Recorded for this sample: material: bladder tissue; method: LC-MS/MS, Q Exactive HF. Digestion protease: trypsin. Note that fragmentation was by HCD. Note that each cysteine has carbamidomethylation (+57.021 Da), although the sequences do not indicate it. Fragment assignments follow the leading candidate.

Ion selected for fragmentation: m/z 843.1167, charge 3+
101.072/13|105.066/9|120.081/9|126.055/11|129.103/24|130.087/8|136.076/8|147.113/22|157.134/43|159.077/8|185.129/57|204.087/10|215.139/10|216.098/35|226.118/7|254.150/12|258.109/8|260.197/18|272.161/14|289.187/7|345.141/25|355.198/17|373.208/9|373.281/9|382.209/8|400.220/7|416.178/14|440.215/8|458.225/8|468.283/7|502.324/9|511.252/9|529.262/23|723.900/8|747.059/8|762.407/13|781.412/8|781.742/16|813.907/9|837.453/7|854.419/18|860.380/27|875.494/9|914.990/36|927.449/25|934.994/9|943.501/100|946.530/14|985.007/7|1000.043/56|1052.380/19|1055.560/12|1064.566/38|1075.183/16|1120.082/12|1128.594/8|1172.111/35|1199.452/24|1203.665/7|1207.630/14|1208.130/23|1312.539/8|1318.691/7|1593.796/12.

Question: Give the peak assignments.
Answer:
* 147.113 = y(1)
* 260.197 = y(2)
* 373.281 = y(3)
* 502.324 = y(4)
* 762.407 = y(6)
* 875.494 = y(7)
* 946.530 = y(8)
* 1203.665 = y(10)
* 1318.691 = y(11)
* 723.900 = y(12)^2+
* 781.412 = y(13)^2+
* 914.990 = y(16)^2+
* 943.501 = y(17)^2+
* 1000.043 = y(18)^2+
* 1064.566 = y(19)^2+
* 1128.594 = y(20)^2+
* 1172.111 = y(21)^2+
* 781.742 = y(21)^3+
* 1207.630 = y(22)^2+
* 185.129 = b(2)
* 272.161 = b(3)
* 400.220 = b(4)
* 529.262 = b(5)
* 129.103 = y(1)-18
* 130.087 = y(1)-17
* 934.994 = y(17)-17^2+
* 1055.560 = y(19)-18^2+
* 1120.082 = y(20)-17^2+
* 254.150 = b(3)-18
* 382.209 = b(4)-18
* 511.252 = b(5)-18
* 157.134 = a(2)
* 159.077 = internal-AS
* 216.098 = internal-SQ
* 226.118 = internal-GPA
* 258.109 = internal-QE
* 345.141 = internal-SQE
* 416.178 = internal-ASQE
* 458.225 = internal-SQEL
* 101.072 = immonium Q
* 1208.130 = y(22)^2+ isotope

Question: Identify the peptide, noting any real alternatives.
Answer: IASQELGPAVDKDKEALMEEILK (0.99)